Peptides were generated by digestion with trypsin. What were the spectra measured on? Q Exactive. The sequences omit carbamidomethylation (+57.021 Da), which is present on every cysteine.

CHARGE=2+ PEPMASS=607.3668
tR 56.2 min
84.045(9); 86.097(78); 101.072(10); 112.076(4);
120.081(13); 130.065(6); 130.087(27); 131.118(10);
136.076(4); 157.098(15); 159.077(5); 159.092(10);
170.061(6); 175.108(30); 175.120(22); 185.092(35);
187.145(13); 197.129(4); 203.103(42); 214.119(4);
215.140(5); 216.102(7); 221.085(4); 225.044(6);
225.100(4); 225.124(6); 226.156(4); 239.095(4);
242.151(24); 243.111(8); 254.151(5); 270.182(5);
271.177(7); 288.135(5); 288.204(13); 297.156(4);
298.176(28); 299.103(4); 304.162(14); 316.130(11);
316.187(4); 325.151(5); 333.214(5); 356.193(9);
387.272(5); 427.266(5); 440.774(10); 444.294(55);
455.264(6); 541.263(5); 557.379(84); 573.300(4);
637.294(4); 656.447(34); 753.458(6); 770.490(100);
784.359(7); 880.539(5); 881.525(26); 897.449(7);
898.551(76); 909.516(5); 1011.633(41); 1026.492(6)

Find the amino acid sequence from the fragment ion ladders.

Precursor m/z = 607.3668, charge = 2+, neutral mass = 1212.719 Da.

For the y series, read from the C-terminus and start from water plus a proton (19.018):
y1 175.120: +156.102 = R
y2 288.204: +113.084 = L/I
y3 387.272: +99.068 = V
y4 444.294: +57.022 = G
y5 557.379: +113.085 = L/I
y6 656.447: +99.068 = V
y7 770.490: +114.043 = N
y8 898.551: +128.061 = Q
y9 1011.633: +113.082 = L/I
Interval from the last y ion to the full peptide (MH+): 202.09 = a gap that fits A + M, or T + T (order open)

b ions, from the N-terminus, starting at a proton (1.007):
b2 203.103: +202.096 = a gap that fits A + M, or T + T (order open)
b3 316.187: +113.084 = L/I

Combined: <202.096>LQNVLGVLR. These steps give only the mass of each gap. Each L may be isoleucine.

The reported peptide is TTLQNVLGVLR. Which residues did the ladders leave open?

TT accounts for the 202.096 gap (calc. 202.095).
Total: 1212.719 Da calculated, 1212.719 Da from the precursor.

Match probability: 99%
Fragment annotation:
175.120,y(1)
288.204,y(2)
387.272,y(3)
444.294,y(4)
557.379,y(5)
656.447,y(6)
770.490,y(7)
898.551,y(8)
1011.633,y(9)
203.103,b(2)
316.187,b(3)
271.177,y(2)-NH3
427.266,y(4)-NH3
753.458,y(7)-NH3
881.525,y(8)-NH3
185.092,b(2)-H2O
298.176,b(3)-H2O
541.263,b(5)-NH3
175.108,a(2)
157.098,GV internal
187.145,TL-CO internal
197.129,TL-H2O internal
214.119,NV internal
215.140,TL internal
242.151,LQ internal
243.111,QN internal
270.182,VLG internal
356.193,LQN internal
455.264,LQNV internal
84.045,Q-NH3 immonium
86.097,L/I immonium
101.072,Q immonium
Looks chimeric with: WEIFFADER (2+), giving y(2) 304.162, b(2) 316.130, y(5) 637.294, y(6) 784.359, y(7) 897.449, y(8) 1026.492